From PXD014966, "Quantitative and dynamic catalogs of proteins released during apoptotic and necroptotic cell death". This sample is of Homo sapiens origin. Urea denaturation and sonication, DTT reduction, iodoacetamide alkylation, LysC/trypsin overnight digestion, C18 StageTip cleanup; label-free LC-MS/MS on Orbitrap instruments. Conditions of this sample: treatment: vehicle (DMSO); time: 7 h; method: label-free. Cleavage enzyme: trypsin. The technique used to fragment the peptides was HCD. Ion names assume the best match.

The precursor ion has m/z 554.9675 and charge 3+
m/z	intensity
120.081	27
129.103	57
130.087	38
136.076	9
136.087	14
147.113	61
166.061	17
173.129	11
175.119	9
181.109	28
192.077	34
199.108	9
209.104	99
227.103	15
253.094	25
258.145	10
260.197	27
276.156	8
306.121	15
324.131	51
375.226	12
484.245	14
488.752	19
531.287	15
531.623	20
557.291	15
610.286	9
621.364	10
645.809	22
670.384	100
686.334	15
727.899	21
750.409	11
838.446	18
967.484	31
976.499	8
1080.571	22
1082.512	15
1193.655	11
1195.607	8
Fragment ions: 147.113 -> y1+ +K, 260.197 -> y2+ +L, 670.384 -> y12++, 727.899 -> y13++ +D, 531.287 -> y14+++ +H, 209.104 -> b2+ +AH, 324.131 -> b3+ +D, 645.809 -> b12++, 129.103 -> y1-H2O+, 130.087 -> y1-NH3+, 306.121 -> b3-H2O+, 181.109 -> a2+, 253.094 -> int(HD), 531.623 -> y14+++ M+1
Peptide candidates:
#1 AHDPSVRPSVDEILK (strong)
Chemical formula: C72H119N21O24
Monoisotopic mass: 1661.8737 Da
Cleavages seen: 6 of 14
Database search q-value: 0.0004
Source protein: Mixed lineage kinase domain-like protein (MLKL, Q8NB16)
Protein's organism: Homo sapiens
Observed mass: 1661.881 Da
Order taken from the database: P4-E12
Probable second peptide in the scan: KVEEAEPEEFVVEK/3 at m/z 554.61, with 276.156 -> y2+, 375.226 -> y3+, 557.291 -> b5+, 621.364 -> y5+, 686.334 -> b6+, 750.409 -> y6+, 976.499 -> y8+